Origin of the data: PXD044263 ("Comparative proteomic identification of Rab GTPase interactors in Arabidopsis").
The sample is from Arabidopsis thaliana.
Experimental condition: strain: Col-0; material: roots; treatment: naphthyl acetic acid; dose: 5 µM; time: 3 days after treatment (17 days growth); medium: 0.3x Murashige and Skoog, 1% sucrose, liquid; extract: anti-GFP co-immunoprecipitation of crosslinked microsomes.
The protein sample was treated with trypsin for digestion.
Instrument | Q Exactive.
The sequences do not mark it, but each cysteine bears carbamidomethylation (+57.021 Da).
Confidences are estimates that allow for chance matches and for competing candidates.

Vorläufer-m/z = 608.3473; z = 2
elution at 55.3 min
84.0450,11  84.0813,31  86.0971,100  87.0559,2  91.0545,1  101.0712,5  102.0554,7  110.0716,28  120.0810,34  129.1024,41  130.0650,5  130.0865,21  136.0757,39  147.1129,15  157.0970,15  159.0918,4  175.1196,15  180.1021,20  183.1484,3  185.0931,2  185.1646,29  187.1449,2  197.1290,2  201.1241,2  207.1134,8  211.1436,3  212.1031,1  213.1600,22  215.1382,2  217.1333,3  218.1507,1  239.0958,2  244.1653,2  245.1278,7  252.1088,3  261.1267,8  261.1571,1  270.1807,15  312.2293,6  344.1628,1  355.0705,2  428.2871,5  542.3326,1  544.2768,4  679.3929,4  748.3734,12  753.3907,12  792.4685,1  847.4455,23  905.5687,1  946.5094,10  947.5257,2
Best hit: GVLVVNTNLMR [high, 99%]
Modified residues: none | Error: -0.4 ppm | Backbone bonds with an ion: 5 of 10 | Residues the ladder does not order: G1-V2, N6-M10
Matched peaks: Imm-L/I = 86.0971, Imm-N = 87.0559, a2 = 129.1024, b2 = 157.0970, y1 = 175.1196, b3 = 270.1807, y6 = 748.3734, y7 = 847.4455, y8 = 946.5094
Likely interfering peptide: LVVLLHNPLAK, charge 2, m/z 608.89; its peaks: y1 = 147.1129, b2 = 213.1600, y2 = 218.1507, b3 = 312.2293, y4 = 428.2871, y5 = 542.3326, y7 = 792.4685